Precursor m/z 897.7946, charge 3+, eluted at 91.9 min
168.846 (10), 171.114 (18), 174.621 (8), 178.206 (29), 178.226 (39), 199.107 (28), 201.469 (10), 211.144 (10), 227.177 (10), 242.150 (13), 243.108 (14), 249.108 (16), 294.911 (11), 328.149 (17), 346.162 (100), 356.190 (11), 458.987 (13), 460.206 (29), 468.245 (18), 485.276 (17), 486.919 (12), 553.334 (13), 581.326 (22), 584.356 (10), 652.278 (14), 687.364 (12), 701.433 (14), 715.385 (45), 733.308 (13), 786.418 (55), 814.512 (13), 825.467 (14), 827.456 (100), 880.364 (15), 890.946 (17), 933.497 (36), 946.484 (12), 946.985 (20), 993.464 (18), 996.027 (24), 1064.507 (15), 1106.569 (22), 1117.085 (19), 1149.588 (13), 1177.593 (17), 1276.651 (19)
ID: KNEIMVAPDK(+114.04)DYFLIVIQNPTE
Reliability: fairly confident, 90%
PTMs: a diglycine remnant of ubiquitin on K10
Formula: C121H191N29O38S
Theoretical neutral mass: 2690.3626 Da
Intensity explained: 35%
Backbone bonds with an ion: 8 of 21
Source protein: Dynein light chain roadblock-type 1 (DYNLRB1, Q9NP97)
Species: Homo sapiens
Precursor neutral mass: 2690.362 Da
What each peak is:
168.846 10 none
171.114 18 none
174.621 8 none
178.206 29 none
178.226 39 none
199.107 28 none
201.469 10 none
211.144 10 none
227.177 10 none
242.150 13 none
243.108 14 none
249.108 16 y(2)
294.911 11 none
328.149 17 y(3)-H2O
346.162 100 y(3)
356.190 11 none
458.987 13 none
460.206 29 y(4)
468.245 18 b(4)-NH3
485.276 17 b(4)
486.919 12 none
553.334 13 none
581.326 22 none
584.356 10 none
652.278 14 none
687.364 12 none
701.433 14 none
715.385 45 b(6)
733.308 13 none
786.418 55 b(7)
814.512 13 none
825.467 14 none
827.456 100 none
880.364 15 none
890.946 17 none
933.497 36 none
946.484 12 b(15)²⁺
946.985 20 b(15)²⁺ isotope
993.464 18 none
996.027 24 b(16)²⁺
1064.507 15 none
1106.569 22 none
1117.085 19 none
1149.588 13 none
1177.593 17 none
1276.651 19 none

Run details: The biological source of the sample is Homo sapiens. Protein digestion was performed with trypsin. MS2 spectra: HCD, acquired on Orbitrap Fusion Lumos.